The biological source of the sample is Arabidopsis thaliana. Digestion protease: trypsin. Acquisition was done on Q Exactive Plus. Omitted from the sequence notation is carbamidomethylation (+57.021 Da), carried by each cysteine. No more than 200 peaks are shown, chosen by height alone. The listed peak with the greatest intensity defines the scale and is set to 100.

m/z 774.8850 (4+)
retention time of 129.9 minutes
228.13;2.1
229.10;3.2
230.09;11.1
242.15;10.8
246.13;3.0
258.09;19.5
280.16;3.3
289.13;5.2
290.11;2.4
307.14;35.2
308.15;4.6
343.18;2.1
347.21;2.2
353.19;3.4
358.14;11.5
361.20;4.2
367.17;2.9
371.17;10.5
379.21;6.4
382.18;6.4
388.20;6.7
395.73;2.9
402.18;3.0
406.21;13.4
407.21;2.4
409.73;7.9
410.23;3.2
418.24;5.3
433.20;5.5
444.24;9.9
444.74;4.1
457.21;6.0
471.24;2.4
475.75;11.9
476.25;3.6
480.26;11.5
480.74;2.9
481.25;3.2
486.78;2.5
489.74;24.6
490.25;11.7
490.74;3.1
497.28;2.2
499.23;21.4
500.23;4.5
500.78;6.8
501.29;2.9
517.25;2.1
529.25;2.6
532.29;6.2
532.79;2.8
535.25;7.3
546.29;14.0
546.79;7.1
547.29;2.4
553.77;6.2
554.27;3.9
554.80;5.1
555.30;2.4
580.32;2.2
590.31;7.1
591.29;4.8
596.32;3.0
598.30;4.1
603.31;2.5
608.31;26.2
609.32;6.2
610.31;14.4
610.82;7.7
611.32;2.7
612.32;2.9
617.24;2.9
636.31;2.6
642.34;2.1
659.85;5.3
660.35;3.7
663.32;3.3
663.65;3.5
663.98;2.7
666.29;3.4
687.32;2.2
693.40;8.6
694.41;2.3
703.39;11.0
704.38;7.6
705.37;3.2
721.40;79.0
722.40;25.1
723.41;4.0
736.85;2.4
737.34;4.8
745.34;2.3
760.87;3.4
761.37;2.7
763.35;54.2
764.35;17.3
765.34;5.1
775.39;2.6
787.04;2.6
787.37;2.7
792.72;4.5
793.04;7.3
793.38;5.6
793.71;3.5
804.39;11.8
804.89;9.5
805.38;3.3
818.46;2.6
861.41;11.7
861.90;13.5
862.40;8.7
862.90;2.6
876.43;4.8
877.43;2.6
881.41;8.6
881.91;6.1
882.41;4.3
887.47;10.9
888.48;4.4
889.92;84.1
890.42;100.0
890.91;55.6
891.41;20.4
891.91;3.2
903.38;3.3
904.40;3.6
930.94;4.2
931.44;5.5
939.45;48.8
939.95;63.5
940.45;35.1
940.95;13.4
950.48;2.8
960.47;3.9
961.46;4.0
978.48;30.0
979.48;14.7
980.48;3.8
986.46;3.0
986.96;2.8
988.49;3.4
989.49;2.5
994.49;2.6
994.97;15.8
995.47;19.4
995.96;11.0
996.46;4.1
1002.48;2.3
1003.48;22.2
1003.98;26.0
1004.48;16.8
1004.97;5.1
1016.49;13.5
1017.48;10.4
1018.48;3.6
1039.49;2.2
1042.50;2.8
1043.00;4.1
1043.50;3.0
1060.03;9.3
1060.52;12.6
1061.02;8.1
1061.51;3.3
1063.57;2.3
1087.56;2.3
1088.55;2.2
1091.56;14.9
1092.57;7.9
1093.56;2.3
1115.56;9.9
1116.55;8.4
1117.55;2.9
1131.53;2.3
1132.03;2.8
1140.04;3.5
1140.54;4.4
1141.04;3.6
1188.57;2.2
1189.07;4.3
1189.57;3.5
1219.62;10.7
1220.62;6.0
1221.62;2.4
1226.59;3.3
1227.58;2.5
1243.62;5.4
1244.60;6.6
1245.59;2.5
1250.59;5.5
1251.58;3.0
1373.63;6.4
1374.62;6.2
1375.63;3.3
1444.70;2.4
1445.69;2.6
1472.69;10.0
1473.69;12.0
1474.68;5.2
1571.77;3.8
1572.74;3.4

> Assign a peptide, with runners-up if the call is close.
1. IQHTQLPCLQVGNSNRPNYLPMEVCK 99%

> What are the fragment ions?
* 890.42 = y15 2+ isotope
* 889.92 = y15 2+
* 721.40 = b6
* 939.95 = y16 2+ isotope
* 890.91 = y15 2+ 2nd isotope
* 763.35 = y6
* 939.45 = y16 2+
* 307.14 = y2
* 940.45 = y16 2+ 2nd isotope
* 978.48 = b8
* 608.31 = b5
* 1003.98 = y17 2+ isotope
* 722.40 = b6 isotope
* 489.74 = b8 2+
* 1003.48 = y17 2+
* 499.23 = int. QLPC
* 891.41 = y15 2+ 3rd isotope
* 258.09 = int. PC
* 995.47 = y17-NH3 2+ isotope
* 764.35 = y6 isotope
* 1004.48 = y17 2+ 2nd isotope
* 994.97 = y17-NH3 2+
* 1091.56 = b9
* 979.48 = b8 isotope
* 610.31 = b10 2+
* 546.29 = b9 2+
* 861.90 = y14 2+ isotope
* 940.95 = y16 2+ 3rd isotope
* 406.21 = y3
* 1060.52 = y18 2+ isotope
* 804.39 = y13 2+
* 490.25 = b8 2+ isotope
* 861.41 = y14 2+
* 480.26 = b4
* 358.14 = int. PME
* 230.09 = int. PC-CO
* 703.39 = b6-H2O
* 995.96 = y17-NH3 2+ 2nd isotope
* 242.15 = b2
* 1219.62 = b10
* 371.17 = int. LPC
* 804.89 = y13 2+ isotope
* 1060.03 = y18 2+
* 862.40 = y14 2+ 2nd isotope
* 881.41 = y15-NH3 2+
* 693.40 = a6
* 1061.02 = y18 2+ 2nd isotope
* 409.73 = b7 2+
* 1092.57 = b9 isotope
* 610.82 = b10 2+ isotope
* 793.04 = y20 3+ isotope
* 535.25 = y4
* 546.79 = b9 2+ isotope
* 590.31 = b5-H2O
* 388.20 = y3-H2O
* 379.21 = b3
* 382.18 = y6 2+
* 609.32 = b5 isotope
* 881.91 = y15-NH3 2+ isotope
* 457.21 = int. PMEV
* 1220.62 = b10 isotope
* 793.38 = y20 3+ 2nd isotope
* 931.44 = y16-NH3 2+ isotope
* 1250.59 = y10
* 659.85 = b11 2+
* 289.13 = y2-H2O
* 1004.97 = y17 2+ 3rd isotope
* 876.43 = y7
* 308.15 = y2 isotope
* 500.23 = int. QLPC isotope
* 792.72 = y20 3+
* 1140.54 = y19 2+ isotope
* 882.41 = y15-NH3 2+ 2nd isotope
* 1189.07 = y20 2+ isotope
* 930.94 = y16-NH3 2+
* 361.20 = b6 2+
* 598.30 = int. PCLQV
* 996.46 = y17-NH3 2+ 3rd isotope
* 723.41 = b6 2nd isotope
* 961.46 = b8-NH3
* 960.47 = b8-H2O
* 980.48 = b8 2nd isotope
* 660.35 = b11 2+ isotope
* 1141.04 = y19 2+ 2nd isotope
* 1189.57 = y20 2+ 2nd isotope
* 793.71 = y20 3+ 3rd isotope
* 1140.04 = y19 2+
* 760.87 = y12 2+
* 666.29 = y5
* 805.38 = y13 2+ 2nd isotope
* 229.10 = int. PM
* 410.23 = b7 2+ isotope
* 490.74 = b8 2+ 2nd isotope
* 1251.58 = y10 isotope
* 617.24 = int. PMEVC
* 367.17 = int. QHT
* 480.74 = b8-H2O 2+
* 1132.03 = y19-NH3 2+ isotope
* 611.32 = b10 2+ 2nd isotope
* 761.37 = y12 2+ isotope
* 877.43 = y7 isotope
* 862.90 = y14 2+ 3rd isotope
* 407.21 = y3 isotope
* 1221.62 = b10 2nd isotope
* 290.11 = y2-NH3
* 547.29 = b9 2+ 2nd isotope
* 1063.57 = a9
* 745.34 = y6-H2O
* 694.41 = a6 isotope
* 1131.53 = y19-NH3 2+
* 1188.57 = y20 2+
* 580.32 = a5
* 1039.49 = y8
* 517.25 = y4-H2O
* 228.13 = int. QV

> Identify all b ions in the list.
b2, b3, b4, b5, b6, b7, b8, b9, b10 and b11.

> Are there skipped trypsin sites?
Count: 0.

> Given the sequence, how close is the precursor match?
Error +0.2 ppm vs. calculated m/z 774.8849.